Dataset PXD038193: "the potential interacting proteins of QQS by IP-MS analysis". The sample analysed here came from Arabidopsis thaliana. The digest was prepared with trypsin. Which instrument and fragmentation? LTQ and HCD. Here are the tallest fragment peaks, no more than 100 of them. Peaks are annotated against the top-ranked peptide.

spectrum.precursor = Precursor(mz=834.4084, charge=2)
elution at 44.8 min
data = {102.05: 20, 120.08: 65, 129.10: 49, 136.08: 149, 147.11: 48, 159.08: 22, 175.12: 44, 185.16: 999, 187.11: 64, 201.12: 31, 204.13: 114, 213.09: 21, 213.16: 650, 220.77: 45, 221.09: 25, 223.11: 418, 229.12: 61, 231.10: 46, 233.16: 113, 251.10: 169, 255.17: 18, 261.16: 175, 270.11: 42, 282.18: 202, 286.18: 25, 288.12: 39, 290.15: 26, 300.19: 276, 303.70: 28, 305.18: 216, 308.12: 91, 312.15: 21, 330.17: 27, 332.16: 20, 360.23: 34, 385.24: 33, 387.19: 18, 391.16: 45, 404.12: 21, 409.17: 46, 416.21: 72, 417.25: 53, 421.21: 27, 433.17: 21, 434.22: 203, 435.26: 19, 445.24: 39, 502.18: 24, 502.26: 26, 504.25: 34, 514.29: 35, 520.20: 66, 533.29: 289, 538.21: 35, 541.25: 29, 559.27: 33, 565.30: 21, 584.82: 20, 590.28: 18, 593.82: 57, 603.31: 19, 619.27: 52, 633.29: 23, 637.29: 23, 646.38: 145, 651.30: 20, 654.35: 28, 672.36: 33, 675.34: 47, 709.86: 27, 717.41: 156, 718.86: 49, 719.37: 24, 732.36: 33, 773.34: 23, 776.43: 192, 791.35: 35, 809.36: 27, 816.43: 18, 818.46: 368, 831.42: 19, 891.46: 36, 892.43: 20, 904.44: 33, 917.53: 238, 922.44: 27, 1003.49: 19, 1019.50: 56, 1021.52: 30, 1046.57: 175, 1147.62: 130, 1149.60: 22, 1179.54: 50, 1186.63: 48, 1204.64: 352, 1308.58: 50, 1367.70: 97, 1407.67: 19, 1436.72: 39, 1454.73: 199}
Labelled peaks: {"y1 +R": 175.12, "y2 +D": 290.15, "y6": 776.43, "y7 +D": 891.46, "y9 +GA": 1019.50, "y10 +C[Carbamidomethyl]": 1179.54, "y10 2+": 590.28, "y11 +E": 1308.58, "y12 +V": 1407.67, "b2 +FL": 261.16, "b3 +V": 360.23, "a2": 233.16, "imm. E": 102.05, "imm. F": 120.08, "imm. Y": 136.08}
First choice: FLVEC[Carbamidomethyl]GADPYLIDR (leaning)